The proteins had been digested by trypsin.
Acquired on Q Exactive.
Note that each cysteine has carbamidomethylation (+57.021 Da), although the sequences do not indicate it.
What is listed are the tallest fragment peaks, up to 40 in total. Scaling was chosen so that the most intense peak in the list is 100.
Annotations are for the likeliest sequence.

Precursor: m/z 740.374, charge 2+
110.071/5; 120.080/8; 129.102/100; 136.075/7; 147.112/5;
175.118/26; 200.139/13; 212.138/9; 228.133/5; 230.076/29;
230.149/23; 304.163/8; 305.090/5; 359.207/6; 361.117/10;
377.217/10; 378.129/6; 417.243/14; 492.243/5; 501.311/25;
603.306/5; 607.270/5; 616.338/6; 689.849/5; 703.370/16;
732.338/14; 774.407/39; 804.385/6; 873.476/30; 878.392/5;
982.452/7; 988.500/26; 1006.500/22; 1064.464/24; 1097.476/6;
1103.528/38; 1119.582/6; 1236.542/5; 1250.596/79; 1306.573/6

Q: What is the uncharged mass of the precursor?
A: That works out to 1478.733 Da: (m/z − 1.00728) × 2.

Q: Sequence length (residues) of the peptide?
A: 13 residues long.

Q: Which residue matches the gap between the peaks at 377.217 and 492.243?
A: A residue mass of 115.027, that of aspartate (D), matches the observed gap of 115.026.

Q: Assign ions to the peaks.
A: 120.080 (immonium F), 175.118 (y1), 212.138 (b2-18), 230.149 (b2), 359.207 (b3-18), 377.217 (b3), 378.129 (internal-FDD), 492.243 (b4), 501.311 (y4), 607.270 (b5), 616.338 (y5), 689.849 (y12^2), 703.370 (y6), 774.407 (y7), 873.476 (y8), 988.500 (y9), 1103.528 (y10), 1250.596 (y11)

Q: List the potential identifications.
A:
  TKFDDVASDQVVR (confident)
Further peaks fit a co-eluting peptide: NIRDYSEADLER, charge 2, m/z 740.85; its peaks: 228.133 (b2), 304.163 (y2), 417.243 (y3), 603.306 (y5), 878.392 (b7), 1064.464 (b9), 1097.476 (y9)